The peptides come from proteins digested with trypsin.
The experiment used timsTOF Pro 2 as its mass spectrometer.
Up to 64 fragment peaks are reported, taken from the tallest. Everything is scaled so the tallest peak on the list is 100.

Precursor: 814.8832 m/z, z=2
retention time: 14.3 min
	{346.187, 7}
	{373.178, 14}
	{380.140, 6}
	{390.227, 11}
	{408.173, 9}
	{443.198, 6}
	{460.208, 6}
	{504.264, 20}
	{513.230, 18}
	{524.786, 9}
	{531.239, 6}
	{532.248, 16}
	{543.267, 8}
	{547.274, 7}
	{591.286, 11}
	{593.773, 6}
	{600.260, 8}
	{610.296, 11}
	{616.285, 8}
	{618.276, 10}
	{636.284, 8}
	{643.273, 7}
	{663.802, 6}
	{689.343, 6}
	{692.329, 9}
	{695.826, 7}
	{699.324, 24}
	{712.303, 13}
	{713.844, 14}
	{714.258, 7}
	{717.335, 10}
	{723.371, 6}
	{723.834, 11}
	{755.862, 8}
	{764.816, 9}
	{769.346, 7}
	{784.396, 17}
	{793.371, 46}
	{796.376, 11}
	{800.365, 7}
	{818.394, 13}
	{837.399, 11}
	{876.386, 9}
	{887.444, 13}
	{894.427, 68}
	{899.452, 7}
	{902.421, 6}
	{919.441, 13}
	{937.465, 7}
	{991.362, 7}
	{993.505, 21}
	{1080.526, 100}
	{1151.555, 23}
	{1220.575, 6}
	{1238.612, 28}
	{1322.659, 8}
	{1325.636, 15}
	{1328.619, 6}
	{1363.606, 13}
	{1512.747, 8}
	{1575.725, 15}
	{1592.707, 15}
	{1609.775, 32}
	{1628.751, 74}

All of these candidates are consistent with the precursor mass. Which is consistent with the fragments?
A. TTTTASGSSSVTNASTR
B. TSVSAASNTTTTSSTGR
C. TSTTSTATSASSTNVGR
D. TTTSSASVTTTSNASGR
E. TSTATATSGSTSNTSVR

D, namely TTTSSASVTTTSNASGR. The b and y ions that match come to 2 for A, 0 for B, 2 for C, 12 for D and 0 for E.

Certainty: confident, 99%
Peak identities: y6 (591.286) | y7 (692.329) | y8 (793.371) | y9 (894.427) | y10 (993.505) | y11 (1080.526) | y12 (1151.555) | y13 (1238.612) | y14 (1325.636) | y15^2+ (713.844) | b7 (636.284) | b10 (937.465) | y11-NH3^2+ (532.248) | y13-H2O (1220.575) | y16-NH3^2+ (755.862) | b4-H2O (373.178) | b5-H2O (460.208) | b6-H2O (531.239) | b7-H2O (618.276) | b8-H2O (717.335) | b9-H2O (818.394) | b10-H2O (919.441)